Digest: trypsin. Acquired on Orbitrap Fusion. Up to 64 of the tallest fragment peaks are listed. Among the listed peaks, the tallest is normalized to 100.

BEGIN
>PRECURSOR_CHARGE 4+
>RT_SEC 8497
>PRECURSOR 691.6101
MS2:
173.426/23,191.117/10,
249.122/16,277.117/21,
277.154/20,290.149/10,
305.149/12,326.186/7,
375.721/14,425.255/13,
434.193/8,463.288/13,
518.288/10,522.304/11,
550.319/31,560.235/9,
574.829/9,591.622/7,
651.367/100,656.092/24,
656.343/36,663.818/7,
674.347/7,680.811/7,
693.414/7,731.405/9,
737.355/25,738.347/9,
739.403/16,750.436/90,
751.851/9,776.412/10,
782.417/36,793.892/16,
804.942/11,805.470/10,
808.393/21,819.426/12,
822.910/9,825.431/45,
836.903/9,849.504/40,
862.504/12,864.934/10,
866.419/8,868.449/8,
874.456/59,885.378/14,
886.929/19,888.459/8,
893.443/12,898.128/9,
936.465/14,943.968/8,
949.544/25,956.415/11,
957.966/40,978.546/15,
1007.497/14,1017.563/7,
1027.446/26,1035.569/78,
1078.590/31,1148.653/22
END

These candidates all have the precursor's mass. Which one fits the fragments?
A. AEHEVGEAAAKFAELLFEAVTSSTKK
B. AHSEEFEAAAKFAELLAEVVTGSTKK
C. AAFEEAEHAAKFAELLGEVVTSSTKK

C, which is AAFEEAEHAAKFAELLGEVVTSSTKK. Matched b and y fragment ions: 8 for A, 2 for B and 30 for C.

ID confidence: 99%
Explained peaks: 463.288 y4, 550.319 y5, 651.367 y6, 326.186 y6 2+, 750.436 y7, 375.721 y7 2+, 849.504 y8, 425.255 y8 2+, 978.546 y9, 1035.569 y10, 518.288 y10 2+, 1148.653 y11, 574.829 y11 2+, 731.405 y14 2+, 804.942 y15 2+, 739.403 y21 3+, 782.417 y22 3+, 825.431 y23 3+, 874.456 y24 3+, 656.092 y24 4+, 898.128 y25 3+, 290.149 b3, 885.378 b8, 956.415 b9, 1027.446 b10, 751.851 b14 2+, 808.393 b15 2+, 864.934 b16 2+, 893.443 b17 2+, 957.966 b18 2+, 1007.497 b19 2+, 1017.563 y10-H2O, 249.122 FE-CO internal, 277.117 FE internal, 656.343 y24 4+ 13C